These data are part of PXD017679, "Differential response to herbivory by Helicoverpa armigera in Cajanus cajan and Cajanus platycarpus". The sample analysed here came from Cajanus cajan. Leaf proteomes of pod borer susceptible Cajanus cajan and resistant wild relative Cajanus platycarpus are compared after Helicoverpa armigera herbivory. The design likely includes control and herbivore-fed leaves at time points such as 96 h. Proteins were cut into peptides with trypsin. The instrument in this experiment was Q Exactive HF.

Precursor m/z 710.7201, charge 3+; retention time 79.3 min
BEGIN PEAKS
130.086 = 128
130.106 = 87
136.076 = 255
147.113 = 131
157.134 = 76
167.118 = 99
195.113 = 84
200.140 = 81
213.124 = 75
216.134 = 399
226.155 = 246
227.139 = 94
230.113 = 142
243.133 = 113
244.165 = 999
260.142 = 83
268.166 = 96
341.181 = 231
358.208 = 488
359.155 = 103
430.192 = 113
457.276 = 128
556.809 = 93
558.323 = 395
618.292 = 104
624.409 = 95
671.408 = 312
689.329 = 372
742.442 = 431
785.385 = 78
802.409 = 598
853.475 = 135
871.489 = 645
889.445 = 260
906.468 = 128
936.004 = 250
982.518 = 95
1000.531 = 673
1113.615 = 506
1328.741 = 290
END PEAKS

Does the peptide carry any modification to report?
No, there is none to report.

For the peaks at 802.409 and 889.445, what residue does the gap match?
The match is serine (S): gap 87.036, residue mass 87.032.

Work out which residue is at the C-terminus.
Lysine, i.e. K.

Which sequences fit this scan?
KMTQEAISKLEEALTVNPK
ID confidence: secure, 99%
Close rivals: none

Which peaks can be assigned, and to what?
[(130.086, "y1-NH3"), (147.113, "y1"), (216.134, "internal-SK"), (226.155, "y2-H2O"), (227.139, "y2-NH3"), (230.113, "internal-TQ"), (243.133, "internal-LE"), (244.165, "y2"), (260.142, "b2"), (341.181, "y3-NH3"), (358.208, "y3"), (359.155, "internal-TQE"), (430.192, "internal-TQEA"), (457.276, "y4"), (556.809, "b10-H2O²⁺"), (558.323, "y5"), (618.292, "b5"), (671.408, "y6"), (689.329, "b6"), (742.442, "y7"), (785.385, "b7-NH3"), (802.409, "b7"), (853.475, "y8-H2O"), (871.489, "y8"), (889.445, "b8"), (936.004, "y17²⁺"), (982.518, "y9-H2O"), (1000.531, "y9"), (1113.615, "y10"), (1328.741, "y12")]

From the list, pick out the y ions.
y1, y2, y3, y4, y5, y6, y7, y8, y9, y10, y12 and y17.

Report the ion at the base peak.
mz=244.165; ion=y2; description=the last 2 residues (PK), charge 1+

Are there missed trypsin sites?
Missed cleavage count: 2; located after K1 and K9.